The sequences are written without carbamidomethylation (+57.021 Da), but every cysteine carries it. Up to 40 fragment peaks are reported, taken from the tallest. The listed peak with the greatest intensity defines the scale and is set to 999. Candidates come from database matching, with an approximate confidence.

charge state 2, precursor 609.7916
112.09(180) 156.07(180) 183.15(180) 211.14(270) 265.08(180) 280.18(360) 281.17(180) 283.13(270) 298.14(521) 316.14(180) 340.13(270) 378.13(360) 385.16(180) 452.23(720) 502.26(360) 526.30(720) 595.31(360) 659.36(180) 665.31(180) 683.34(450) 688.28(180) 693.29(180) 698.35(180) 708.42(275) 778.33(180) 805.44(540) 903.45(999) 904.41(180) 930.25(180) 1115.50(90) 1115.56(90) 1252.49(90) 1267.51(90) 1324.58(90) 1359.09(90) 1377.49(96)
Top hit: DSLPIS[+79.9663]PPQGK
Estimated confidence: probable, 90%
Precursor error: -0.6 ppm; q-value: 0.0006; Observed mass: 1217.569 Da; Residues whose order the peaks leave open: D1-L3, P4-I5, P7-K11
Fragment assignments:
112.09(180)(?) 156.07(180)(?) 183.15(180)(?) 211.14(270)(?) 265.08(180)(?) 280.18(360)(?) 281.17(180)(?) 283.13(270)(?) 298.14(521)(b3-18) 316.14(180)(?) 340.13(270)(?) 378.13(360)(?) 385.16(180)(?) 452.23(720)(y8^2) 502.26(360)(?) 526.30(720)(b5) 595.31(360)(b6-98) 659.36(180)(?) 665.31(180)(?) 683.34(450)(?) 688.28(180)(?) 693.29(180)(b6) 698.35(180)(?) 708.42(275)(y7-98) 778.33(180)(?) 805.44(540)(y8-98) 903.45(999)(y8) 904.41(180)(?) 930.25(180)(?) 1115.50(90)(?) 1115.56(90)(?) 1252.49(90)(?) 1267.51(90)(?) 1324.58(90)(?) 1359.09(90)(?) 1377.49(96)(?)

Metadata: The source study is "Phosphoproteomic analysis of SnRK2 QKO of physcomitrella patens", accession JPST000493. Sample conditions: organism: Physcomitrella patens. The peptides come from proteins digested with trypsin. The peptides were measured on TripleTOF 5600.